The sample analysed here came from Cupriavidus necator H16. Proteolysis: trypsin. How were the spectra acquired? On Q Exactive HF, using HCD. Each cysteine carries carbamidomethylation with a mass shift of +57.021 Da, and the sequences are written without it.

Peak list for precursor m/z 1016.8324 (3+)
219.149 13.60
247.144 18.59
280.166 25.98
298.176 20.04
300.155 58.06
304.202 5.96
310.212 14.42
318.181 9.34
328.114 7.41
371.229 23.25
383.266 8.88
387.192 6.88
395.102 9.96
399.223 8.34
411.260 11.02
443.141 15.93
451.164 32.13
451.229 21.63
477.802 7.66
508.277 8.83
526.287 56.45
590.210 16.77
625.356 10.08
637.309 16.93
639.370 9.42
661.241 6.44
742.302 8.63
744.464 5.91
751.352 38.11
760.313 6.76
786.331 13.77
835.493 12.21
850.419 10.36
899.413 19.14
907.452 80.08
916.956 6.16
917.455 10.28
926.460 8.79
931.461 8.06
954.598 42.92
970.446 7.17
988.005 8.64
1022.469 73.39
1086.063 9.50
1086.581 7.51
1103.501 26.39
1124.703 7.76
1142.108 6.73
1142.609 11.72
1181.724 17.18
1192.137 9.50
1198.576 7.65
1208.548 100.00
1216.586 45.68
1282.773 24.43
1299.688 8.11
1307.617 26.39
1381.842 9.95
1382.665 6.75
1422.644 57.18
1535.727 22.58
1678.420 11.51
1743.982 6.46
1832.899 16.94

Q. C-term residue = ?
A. That is arginine (R).

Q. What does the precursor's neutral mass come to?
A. The value is 3047.475 Da, the product of (m/z − 1.00728) and 3.

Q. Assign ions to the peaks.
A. {"a2": 219.15, "b2": 247.14, "internal LPS-H2O": 280.17, "internal LPS": 298.18, "internal PVL": 310.21, "b3": 318.18, "internal PDD": 328.11, "internal LPSL": 411.26, "internal PDDD": 443.14, "y3": 451.23, "internal PSLID": 526.29, "internal PDDDF": 590.21, "internal PSLIDV": 625.36, "y4": 637.31, "b7-H2O": 742.30, "y5": 751.35, "b7": 760.31, "y6": 850.42, "y15++": 916.96, "y15++ 13C": 917.46, "y8": 1022.47, "b10": 1103.50, "b11-H2O": 1198.58, "y9": 1208.55, "b11": 1216.59, "y10": 1307.62, "b13-H2O": 1382.67, "y11": 1422.64, "y12": 1535.73, "y15": 1832.90}

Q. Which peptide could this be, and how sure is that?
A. VFAPDDDFPVLPSLIDVWN(+0.98)GVNWFER
Confidence: 99%
Lower-ranked matches: n/a

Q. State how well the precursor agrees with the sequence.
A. m/z calculated: 1016.8308. Resulting error: +1.6 ppm.